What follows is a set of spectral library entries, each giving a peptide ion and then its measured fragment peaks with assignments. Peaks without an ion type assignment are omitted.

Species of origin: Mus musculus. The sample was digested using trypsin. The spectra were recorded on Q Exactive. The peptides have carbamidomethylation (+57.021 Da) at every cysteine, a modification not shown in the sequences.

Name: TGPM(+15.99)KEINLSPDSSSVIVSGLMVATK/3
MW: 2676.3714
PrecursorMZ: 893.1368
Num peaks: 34
185.093 11 SP internal
185.165 6 VI-CO internal
213.087 41 PD internal
213.160 5 VI internal
228.135 13 a_3
248.161 14 y_2
256.130 9 b_3
258.144 14 KE internal
282.109 11 SPD-H2O internal
300.118 64 SPD internal
319.198 34 y_3
357.213 10 IVSG internal
373.192 8 PM(+15.99)K internal
387.150 13 SPDS internal
389.188 6 SGLM internal
403.165 12 b_4
418.267 31 y_4
544.278 9 b_10 2+
549.304 11 y_5
573.253 14 PDSSSV internal
719.415 45 y_7
738.385 8 y_15-H2O 2+
771.861 11 b_15-H2O 2+
773.387 25 b_7
806.444 89 y_8
887.438 23 b_8
905.515 100 y_9
1000.521 34 b_9
1018.599 97 y_10
1023.550 12 b_10-CH4SO
1087.551 63 b_10
1117.655 30 y_11
1204.692 10 y_12
1590.834 24 y_16
Reliability: 0.99